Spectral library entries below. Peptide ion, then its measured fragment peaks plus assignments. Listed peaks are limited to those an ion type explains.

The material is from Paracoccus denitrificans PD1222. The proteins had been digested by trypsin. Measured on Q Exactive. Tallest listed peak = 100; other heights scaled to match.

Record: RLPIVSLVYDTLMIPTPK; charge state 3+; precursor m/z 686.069
147.113	15	y1
159.113	11	internal-VS-CO
175.119	9	b3-H2O^2
187.108	88	internal-VS
187.144	39	internal-TL-CO
215.139	46	internal-TL
244.166	90	y2
279.098	8	internal-YD
324.713	38	b6-H2O^2
333.720	12	b6^2
378.167	11	internal-VYD
381.254	17	b7-H2O^2
390.262	9	b7^2
424.255	43	y4-H2O
442.267	82	y4
480.329	27	b4
555.349	31	y5
579.395	26	b5
648.420	48	b6-H2O
666.429	59	b6
751.518	14	a7
779.516	100	b7
799.474	11	y7
850.589	29	a8
878.581	93	b8
900.527	30	y8
1015.549	31	y9
1178.621	30	y10
1239.710	11	b11-H2O
Assignment confidence: 99%